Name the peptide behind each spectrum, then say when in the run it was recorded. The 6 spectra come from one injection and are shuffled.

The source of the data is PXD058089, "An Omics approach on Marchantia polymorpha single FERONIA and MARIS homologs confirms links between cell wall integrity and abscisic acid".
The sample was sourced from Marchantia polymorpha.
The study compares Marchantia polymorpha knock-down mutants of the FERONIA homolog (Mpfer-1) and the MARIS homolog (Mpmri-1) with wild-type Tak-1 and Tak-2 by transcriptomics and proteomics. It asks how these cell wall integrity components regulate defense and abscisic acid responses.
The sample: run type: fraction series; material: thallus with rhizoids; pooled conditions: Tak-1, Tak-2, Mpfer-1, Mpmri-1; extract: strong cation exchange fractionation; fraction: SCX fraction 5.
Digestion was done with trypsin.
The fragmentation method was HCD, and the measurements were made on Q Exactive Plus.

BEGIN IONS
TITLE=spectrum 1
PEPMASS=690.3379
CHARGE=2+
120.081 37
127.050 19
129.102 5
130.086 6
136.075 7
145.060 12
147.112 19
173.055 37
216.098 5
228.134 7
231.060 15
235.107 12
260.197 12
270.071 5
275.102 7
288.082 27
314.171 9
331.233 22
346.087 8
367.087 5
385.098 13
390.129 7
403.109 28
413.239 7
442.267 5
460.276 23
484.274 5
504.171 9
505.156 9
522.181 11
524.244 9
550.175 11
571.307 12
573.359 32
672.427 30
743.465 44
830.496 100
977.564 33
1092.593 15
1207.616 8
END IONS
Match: GDDDFSAVIEALK (almost certain, 99%)
Ions assigned: 120.081 is imm. F | 129.102 is y1-H2O | 130.086 is y1-NH3 | 145.060 is a2 | 147.112 is y1 | 173.055 is b2 | 231.060 is internal DD | 235.107 is internal FS | 260.197 is y2 | 270.071 is b3-H2O | 288.082 is b3 | 314.171 is internal IEA | 331.233 is y3 | 346.087 is internal DDD | 385.098 is b4-H2O | 403.109 is b4 | 413.239 is internal AVIE | 442.267 is y4-H2O | 460.276 is y4 | 522.181 is a5 | 550.175 is b5 | 573.359 is y5 | 672.427 is y6 | 743.465 is y7 | 830.496 is y8 | 977.564 is y9 | 1092.593 is y10 | 1207.616 is y11
Elution time: 89.8 minutes

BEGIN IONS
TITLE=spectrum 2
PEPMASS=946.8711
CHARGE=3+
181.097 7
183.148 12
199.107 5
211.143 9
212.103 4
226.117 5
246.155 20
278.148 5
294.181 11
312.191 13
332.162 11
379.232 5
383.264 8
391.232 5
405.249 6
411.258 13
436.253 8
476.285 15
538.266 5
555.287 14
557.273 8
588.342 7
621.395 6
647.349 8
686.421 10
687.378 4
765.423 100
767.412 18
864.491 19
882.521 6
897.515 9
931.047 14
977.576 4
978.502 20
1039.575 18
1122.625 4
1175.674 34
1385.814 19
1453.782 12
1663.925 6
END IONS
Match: ALM(ox)PQPLPNPPPLAPLPTLVPLPPDAR (almost certain, 99%)
Ions assigned: 181.097 is y3++ | 183.148 is internal PL-CO | 199.107 is internal PT | 211.143 is internal PL | 212.103 is internal PN | 226.117 is internal PQ | 246.155 is y2 | 278.148 is y5++ | 294.181 is internal LPT-H2O | 312.191 is internal LPT | 332.162 is b3 | 379.232 is internal PPLA | 405.249 is internal PPPL | 411.258 is internal PTLV | 436.253 is internal PQPL | 476.285 is internal PPPLA | 538.266 is y5-NH3 | 555.287 is y5 | 557.273 is b5 | 588.342 is y11++ | 621.395 is internal PLPTLV | 647.349 is internal PQPLPN | 765.423 is y7 | 767.412 is b7 | 864.491 is y8 | 882.521 is y17++ | 931.047 is y18++ | 977.576 is y9 | 978.502 is b9 | 1175.674 is y11 | 1385.814 is y13 | 1453.782 is b14 | 1663.925 is b16
Elution time: 97.0 minutes

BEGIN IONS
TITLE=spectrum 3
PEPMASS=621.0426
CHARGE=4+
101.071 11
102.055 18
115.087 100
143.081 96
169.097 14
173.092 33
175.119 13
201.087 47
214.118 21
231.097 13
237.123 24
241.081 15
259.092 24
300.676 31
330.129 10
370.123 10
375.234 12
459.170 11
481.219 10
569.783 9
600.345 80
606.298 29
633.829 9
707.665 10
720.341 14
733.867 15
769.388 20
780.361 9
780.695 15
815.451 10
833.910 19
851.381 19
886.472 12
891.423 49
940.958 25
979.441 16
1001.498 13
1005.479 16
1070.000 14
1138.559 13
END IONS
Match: AAAEEEVDEAAEKHDASQPQTVR (almost certain, 99%)
Ions assigned: 101.071 is imm. Q | 102.055 is imm. E | 115.087 is a2 | 143.081 is b2 | 173.092 is internal AE-CO | 175.119 is y1 | 201.087 is internal AE | 214.118 is b3 | 231.097 is internal EE-CO | 241.081 is internal EE-H2O | 259.092 is internal EE | 300.676 is y5++ | 330.129 is internal AEE | 375.234 is y3 | 459.170 is internal AEEE | 569.783 is y10++ | 600.345 is y5 | 633.829 is y11++ | 733.867 is y13++ | 769.388 is y14++ | 780.361 is y21+++ | 780.695 is y21+++ isotope | 833.910 is y15++ | 886.472 is y8 | 891.423 is y16++ | 940.958 is y17++ | 1001.498 is y9 | 1005.479 is y18++ | 1070.000 is y19++ | 1138.559 is y10
Elution time: 42.5 minutes

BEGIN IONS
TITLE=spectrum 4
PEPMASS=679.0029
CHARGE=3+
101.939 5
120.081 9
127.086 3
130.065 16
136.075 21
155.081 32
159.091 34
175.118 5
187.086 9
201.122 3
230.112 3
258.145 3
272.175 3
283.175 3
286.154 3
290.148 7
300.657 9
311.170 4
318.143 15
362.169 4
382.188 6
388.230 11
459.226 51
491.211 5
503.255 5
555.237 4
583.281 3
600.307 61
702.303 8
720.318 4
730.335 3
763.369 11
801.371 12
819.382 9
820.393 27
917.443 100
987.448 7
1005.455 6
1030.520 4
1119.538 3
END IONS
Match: AGTVEDFVWLPGYPDNVR (almost certain, 99%)
Ions assigned: 120.081 is imm. F | 127.086 is internal PG-CO | 136.075 is imm. Y | 155.081 is internal PG | 159.091 is imm. W | 175.118 is y1 | 201.122 is internal TV | 230.112 is b3 | 258.145 is internal GTV | 286.154 is internal VW | 300.657 is y5++ | 311.170 is b4-H2O | 318.143 is internal PGY | 362.169 is internal DFV | 382.188 is y6++ | 388.230 is y3 | 459.226 is y8++ | 491.211 is internal VEDF | 503.255 is y4 | 555.237 is b6-H2O | 583.281 is y5-NH3 | 600.307 is y5 | 702.303 is b7-H2O | 720.318 is b7 | 763.369 is y6 | 801.371 is b8-H2O | 819.382 is b8 | 820.393 is y7 | 917.443 is y8 | 987.448 is b9-H2O | 1005.455 is b9 | 1030.520 is y9
Elution time: 90.7 minutes

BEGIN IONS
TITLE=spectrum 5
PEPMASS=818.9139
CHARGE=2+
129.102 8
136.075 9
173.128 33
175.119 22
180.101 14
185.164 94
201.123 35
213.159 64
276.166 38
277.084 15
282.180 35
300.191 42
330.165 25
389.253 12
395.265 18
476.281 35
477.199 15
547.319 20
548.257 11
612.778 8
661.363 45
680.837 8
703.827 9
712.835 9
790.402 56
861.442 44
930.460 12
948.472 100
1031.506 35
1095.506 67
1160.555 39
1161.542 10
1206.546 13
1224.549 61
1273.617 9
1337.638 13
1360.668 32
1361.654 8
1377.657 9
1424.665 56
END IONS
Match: VISLEM(ox)SAENASITR (almost certain, 99%)
Ions assigned: 173.128 is internal IS-CO | 175.119 is y1 | 185.164 is a2 | 201.123 is internal IS | 213.159 is b2 | 276.166 is y2 | 277.084 is internal EM(ox) | 282.180 is b3-H2O | 300.191 is b3 | 330.165 is internal SLE | 389.253 is y3 | 395.265 is b4-H2O | 476.281 is y4 | 477.199 is internal SLEM(ox) | 547.319 is y5 | 548.257 is y10++ | 612.778 is y11++ | 661.363 is y6 | 680.837 is y13-CH4SO++ | 703.827 is y13-H2O++ | 712.835 is y13++ | 790.402 is y7 | 861.442 is y8 | 930.460 is y9-H2O | 948.472 is y9 | 1031.506 is y10-CH4SO | 1095.506 is y10 | 1160.555 is y11-CH4SO | 1161.542 is b11 | 1206.546 is y11-H2O | 1224.549 is y11 | 1337.638 is y12 | 1360.668 is y13-CH4SO | 1361.654 is b13 | 1424.665 is y13
Elution time: 66.2 minutes

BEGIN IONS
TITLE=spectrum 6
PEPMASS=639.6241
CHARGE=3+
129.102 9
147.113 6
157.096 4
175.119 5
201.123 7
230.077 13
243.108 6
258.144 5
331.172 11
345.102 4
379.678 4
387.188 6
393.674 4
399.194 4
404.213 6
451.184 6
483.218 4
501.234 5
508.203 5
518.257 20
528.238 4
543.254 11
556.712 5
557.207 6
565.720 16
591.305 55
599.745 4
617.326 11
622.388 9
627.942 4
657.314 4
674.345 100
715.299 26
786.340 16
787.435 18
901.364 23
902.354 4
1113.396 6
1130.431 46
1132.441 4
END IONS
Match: SSRPDGDADNDIGVNQEK (almost certain, 99%)
Ions assigned: 129.102 is y1-H2O | 147.113 is y1 | 157.096 is internal GV | 230.077 is internal DN | 243.108 is internal NQ | 258.144 is y2-H2O | 331.172 is b3 | 345.102 is internal DND | 387.188 is y3-NH3 | 393.674 is b8++ | 404.213 is y3 | 451.184 is b9++ | 501.234 is y4-NH3 | 508.203 is b10++ | 518.257 is y4 | 543.254 is b5 | 556.712 is b11-H2O++ | 557.207 is b11-NH3++ | 565.720 is b11++ | 617.326 is y5 | 657.314 is y6-NH3 | 674.345 is y6 | 715.299 is b7 | 786.340 is b8 | 787.435 is y7 | 901.364 is b9 | 1113.396 is b11-NH3 | 1130.431 is b11
Elution time: 29.3 minutes